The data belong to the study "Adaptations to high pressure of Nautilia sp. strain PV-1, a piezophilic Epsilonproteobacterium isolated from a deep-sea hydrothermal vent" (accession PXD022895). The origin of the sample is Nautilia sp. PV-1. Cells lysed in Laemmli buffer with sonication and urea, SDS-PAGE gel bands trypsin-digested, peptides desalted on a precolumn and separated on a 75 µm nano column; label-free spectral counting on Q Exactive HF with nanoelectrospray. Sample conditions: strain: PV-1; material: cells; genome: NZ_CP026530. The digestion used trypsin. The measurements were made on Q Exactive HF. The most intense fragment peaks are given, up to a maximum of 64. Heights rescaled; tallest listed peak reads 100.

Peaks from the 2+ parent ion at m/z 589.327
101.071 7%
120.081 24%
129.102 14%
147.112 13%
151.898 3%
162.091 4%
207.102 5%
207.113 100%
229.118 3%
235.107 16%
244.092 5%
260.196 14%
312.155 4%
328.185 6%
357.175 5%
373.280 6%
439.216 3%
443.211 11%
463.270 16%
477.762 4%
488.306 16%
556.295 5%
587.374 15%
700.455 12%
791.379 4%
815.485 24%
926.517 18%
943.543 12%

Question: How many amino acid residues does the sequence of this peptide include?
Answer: The peptide has 10 residues.

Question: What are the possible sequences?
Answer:
#1 SFQDIVN(deam)ILK - 99%

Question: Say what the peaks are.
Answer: 101.071 is Imm-Q | 120.081 is Imm-F | 129.102 is y1-H2O | 147.112 is y1 | 207.113 is a2 | 229.118 is internal DI | 235.107 is b2 | 244.092 is internal QD | 260.196 is y2 | 328.185 is internal DIV | 357.175 is internal QDI | 373.280 is y3 | 443.211 is internal DIVN(deam) | 463.270 is y8-H2O^2+ | 488.306 is y4 | 587.374 is y5 | 700.455 is y6 | 815.485 is y7 | 926.517 is y8-NH3 | 943.543 is y8